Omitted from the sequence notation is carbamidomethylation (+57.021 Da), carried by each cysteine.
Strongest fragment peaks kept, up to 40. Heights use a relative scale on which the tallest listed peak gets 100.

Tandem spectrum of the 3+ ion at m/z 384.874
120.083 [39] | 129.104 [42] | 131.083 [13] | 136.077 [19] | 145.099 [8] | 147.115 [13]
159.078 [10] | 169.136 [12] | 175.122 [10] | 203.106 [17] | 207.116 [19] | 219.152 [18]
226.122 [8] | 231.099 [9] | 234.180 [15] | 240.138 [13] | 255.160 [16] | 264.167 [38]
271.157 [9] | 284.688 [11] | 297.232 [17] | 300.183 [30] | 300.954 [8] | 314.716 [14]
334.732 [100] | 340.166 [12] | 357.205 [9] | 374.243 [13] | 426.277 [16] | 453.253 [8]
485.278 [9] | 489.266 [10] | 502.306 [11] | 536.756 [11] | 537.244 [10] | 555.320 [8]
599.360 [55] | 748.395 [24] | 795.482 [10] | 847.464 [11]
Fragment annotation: 147.115 [y(1)] | 748.395 [y(6)] | 847.464 [y(7)] | 159.078 [b(2)] | 131.083 [a(2)] | 120.083 [F immonium]
Peptide call: ASFVDEQTKK, probability 90%
PTMs: none
Theoretical neutral mass: 1151.5823 Da
Explained intensity: 15%
Bonds covered: 4 of 9
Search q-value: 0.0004
Taxon: Carnobacterium maltaromaticum

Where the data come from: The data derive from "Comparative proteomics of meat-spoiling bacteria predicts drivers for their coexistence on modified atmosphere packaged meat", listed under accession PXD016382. Experimental condition: material: bacterial cells; medium: meat simulation medium; time: exponential growth phase. The peptides come from proteins digested with trypsin. Recorded with HCD fragmentation (instrument: Q Exactive HF-X).